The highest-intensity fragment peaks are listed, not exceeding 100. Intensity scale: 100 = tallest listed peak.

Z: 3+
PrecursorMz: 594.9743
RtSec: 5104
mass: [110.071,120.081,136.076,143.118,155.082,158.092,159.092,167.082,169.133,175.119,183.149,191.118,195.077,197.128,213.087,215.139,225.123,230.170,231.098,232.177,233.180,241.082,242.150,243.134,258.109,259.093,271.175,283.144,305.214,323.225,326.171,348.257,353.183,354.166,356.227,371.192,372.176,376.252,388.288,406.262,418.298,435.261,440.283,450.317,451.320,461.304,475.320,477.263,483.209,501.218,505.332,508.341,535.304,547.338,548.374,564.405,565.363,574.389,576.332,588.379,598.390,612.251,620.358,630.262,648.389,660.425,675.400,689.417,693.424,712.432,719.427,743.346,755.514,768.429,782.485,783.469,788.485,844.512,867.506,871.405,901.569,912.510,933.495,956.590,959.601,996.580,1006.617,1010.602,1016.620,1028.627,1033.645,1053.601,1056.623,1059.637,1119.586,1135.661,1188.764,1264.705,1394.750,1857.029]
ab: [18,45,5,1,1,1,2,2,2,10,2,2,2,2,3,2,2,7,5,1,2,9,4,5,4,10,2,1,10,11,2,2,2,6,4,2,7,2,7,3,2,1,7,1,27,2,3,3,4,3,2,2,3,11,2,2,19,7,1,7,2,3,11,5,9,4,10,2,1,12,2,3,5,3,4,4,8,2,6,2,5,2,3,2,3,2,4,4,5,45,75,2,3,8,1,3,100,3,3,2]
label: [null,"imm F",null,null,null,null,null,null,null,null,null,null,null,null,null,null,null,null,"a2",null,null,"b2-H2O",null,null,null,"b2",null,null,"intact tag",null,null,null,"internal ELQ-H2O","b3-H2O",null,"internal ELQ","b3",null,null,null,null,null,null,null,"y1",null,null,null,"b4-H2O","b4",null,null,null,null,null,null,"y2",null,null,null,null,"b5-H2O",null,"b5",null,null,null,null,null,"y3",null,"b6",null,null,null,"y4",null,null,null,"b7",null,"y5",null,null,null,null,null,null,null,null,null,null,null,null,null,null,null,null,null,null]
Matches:
1. EELEELQEAFNK(tmtpro) - almost certain, 99%
PTMs: a TMTpro tag on K12 | Theoretical neutral mass: 1781.9008 Da | Precursor mass error: +0.2 ppm | Taxon: Rattus norvegicus | Neutral mass: 1781.901 Da

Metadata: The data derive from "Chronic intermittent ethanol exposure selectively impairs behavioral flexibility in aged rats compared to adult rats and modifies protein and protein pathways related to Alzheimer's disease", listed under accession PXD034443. The biological source of the sample is Rattus norvegicus. Digestion: trypsin. These spectra were measured on Q Exactive HF.